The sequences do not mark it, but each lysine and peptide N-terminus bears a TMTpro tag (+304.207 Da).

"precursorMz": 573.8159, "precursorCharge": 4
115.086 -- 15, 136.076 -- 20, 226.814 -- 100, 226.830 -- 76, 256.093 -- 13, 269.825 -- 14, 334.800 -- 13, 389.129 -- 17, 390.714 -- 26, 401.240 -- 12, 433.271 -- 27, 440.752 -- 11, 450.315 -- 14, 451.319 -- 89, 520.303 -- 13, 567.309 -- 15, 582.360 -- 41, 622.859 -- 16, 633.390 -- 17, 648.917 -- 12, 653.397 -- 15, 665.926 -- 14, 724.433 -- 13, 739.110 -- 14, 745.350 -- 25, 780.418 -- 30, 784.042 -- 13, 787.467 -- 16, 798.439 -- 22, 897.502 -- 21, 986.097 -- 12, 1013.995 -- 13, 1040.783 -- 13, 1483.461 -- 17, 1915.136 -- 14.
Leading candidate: QYTTVVADTGDIAAMK
Confidence in the match: 0.90
PTMs: only the fixed ones
Mass error: +0.7 ppm
Matched intensity: 35%
Bond coverage: 6 of 15
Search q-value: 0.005
Peak annotations: 451.32 = y1+, 582.36 = y2+, 653.40 = y3+, 724.43 = y4+, 433.27 = b1+, 897.50 = b5+, 780.42 = b4-H2O+, 389.13 = internal DTGD, 401.24 = internal TTVV, 136.08 = Imm-Y

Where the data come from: The proteins underwent trypsin digestion. The data come from Orbitrap Fusion Lumos.